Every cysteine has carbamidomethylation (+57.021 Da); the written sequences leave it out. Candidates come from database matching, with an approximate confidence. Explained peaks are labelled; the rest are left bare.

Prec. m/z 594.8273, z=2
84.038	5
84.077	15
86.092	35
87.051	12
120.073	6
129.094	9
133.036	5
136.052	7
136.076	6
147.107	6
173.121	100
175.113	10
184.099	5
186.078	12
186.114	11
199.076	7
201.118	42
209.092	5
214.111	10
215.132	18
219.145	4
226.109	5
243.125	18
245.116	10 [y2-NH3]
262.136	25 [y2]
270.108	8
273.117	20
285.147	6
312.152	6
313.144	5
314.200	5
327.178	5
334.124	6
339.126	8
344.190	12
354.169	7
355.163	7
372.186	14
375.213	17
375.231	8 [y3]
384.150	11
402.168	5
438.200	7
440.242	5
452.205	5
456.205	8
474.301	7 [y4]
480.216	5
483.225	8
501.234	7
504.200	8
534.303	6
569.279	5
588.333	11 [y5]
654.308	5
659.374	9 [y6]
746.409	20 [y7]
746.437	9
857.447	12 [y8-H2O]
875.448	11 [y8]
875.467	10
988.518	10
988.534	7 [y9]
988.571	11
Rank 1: SLLESANVLDK
Reliability: very high
PTMs: none | Matched intensity: 17% | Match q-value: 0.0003 | Neutral mass: 1187.640 Da | Order not fixed by the main ion series: S1-L2, D10-K11

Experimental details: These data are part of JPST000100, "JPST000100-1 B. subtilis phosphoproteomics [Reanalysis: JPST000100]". Source organism: Bacillus subtilis. Sample conditions: extract: phosphopeptide enrichment. Protease: trypsin. For these measurements the instrument was TripleTOF 5600.